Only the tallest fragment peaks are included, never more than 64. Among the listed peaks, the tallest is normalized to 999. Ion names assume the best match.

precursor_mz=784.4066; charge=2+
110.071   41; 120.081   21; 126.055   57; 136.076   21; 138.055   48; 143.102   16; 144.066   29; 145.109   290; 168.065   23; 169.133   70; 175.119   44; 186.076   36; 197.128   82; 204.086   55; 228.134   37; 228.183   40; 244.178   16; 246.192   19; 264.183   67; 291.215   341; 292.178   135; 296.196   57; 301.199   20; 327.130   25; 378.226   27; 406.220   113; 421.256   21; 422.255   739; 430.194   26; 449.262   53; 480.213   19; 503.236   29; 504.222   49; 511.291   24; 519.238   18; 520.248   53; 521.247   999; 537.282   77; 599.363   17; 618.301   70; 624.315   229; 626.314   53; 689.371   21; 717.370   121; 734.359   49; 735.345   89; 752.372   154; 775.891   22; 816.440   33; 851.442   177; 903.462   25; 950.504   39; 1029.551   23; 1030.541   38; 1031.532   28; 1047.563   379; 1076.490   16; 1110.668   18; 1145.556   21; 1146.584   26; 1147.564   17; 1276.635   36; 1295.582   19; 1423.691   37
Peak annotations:
* 291.215 = y1
* 422.255 = y2
* 537.282 = y3
* 624.315 = y4
* 752.372 = y5
* 851.442 = y6
* 950.504 = y7
* 1047.563 = y8
* 1276.635 = y10
* 292.178 = b1
* 406.220 = b2
* 521.247 = b3
* 618.301 = b4
* 717.370 = b5
* 816.440 = b6
* 1031.532 = b8
* 734.359 = y5-H2O
* 735.345 = y5-NH3
* 1029.551 = y8-H2O
* 1030.541 = y8-NH3
* 1145.556 = y9-NH3
* 503.236 = b3-H2O
* 504.222 = b3-NH3
* 264.183 = a1
* 378.226 = a2
* 689.371 = a5
* 775.891 = prec-NH3(2+)
* 169.133 = int. PV-CO
* 197.128 = int. PV
* 228.134 = int. VQ
* 296.196 = int. PVV
* 327.130 = int. NDP
* 430.194 = int. VQSD
* 511.291 = int. PVVQS
* 626.314 = int. PVVQSD
* 120.081 = imm(F)
* 145.109 = whole tag
Match: (+144.10)-FNDPVVQSDMK(+144.10)
Confidence: high, 99%
PTMs: an iTRAQ 4-plex tag on the N-terminus and an iTRAQ 4-plex tag on K11
Formula: C63[13C]6H110N16[15N]2O21S
Precursor mass error: +2.0 ppm
Intensity explained: 86%
Bond coverage: 10 of 10
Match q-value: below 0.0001
Order not shown by the fragments: none

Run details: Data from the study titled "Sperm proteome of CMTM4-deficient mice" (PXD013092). Sample from Mus musculus. Proteins were digested with trypsin. Instrument for these spectra: Q Exactive.